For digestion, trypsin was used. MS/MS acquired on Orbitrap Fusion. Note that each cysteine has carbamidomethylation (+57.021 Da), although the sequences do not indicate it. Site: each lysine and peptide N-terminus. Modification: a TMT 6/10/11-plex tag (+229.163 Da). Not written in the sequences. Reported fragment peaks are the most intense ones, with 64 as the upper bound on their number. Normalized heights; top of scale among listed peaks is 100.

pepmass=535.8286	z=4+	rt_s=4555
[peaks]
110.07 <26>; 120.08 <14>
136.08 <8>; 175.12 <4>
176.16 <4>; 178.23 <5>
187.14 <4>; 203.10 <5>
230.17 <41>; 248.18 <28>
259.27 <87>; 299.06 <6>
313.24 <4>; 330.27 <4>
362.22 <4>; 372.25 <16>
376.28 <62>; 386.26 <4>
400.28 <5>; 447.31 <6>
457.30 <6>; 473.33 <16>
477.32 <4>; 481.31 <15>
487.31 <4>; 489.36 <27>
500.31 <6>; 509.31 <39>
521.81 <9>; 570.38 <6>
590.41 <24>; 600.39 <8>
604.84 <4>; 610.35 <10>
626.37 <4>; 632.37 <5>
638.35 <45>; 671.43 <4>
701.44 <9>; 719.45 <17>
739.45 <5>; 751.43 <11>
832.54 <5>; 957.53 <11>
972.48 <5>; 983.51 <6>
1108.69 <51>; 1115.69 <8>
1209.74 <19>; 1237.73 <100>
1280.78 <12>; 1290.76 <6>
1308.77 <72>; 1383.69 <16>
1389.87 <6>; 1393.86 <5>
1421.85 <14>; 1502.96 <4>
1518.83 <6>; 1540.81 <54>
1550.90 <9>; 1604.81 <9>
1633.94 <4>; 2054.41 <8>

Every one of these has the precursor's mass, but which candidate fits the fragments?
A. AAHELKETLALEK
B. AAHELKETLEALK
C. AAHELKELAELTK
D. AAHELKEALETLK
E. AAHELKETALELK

Choice D (AAHELKEALETLK). Match counts for b and y ions: 9 for A, 10 for B, 14 for C, 16 for D and 10 for E.

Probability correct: 99%
Fragment matches: 110.07 imm H | 230.17 intact tag | 372.25 b2 | 376.28 y1 | 481.31 a3 | 487.31 internal KE | 489.36 y2 | 509.31 b3 | 590.41 y3 | 600.39 internal ELK | 610.35 a4 | 638.35 b4 | 671.43 internal LKEA | 701.44 y4-H2O | 719.45 y4 | 751.43 b5 | 832.54 y5 | 1108.69 b6 | 1209.74 a7 | 1237.73 b7 | 1280.78 a8 | 1290.76 b8-H2O | 1308.77 b8 | 1389.87 y8 | 1393.86 a9 | 1421.85 b9 | 1502.96 y9 | 1550.90 b10 | 1633.94 b11-H2O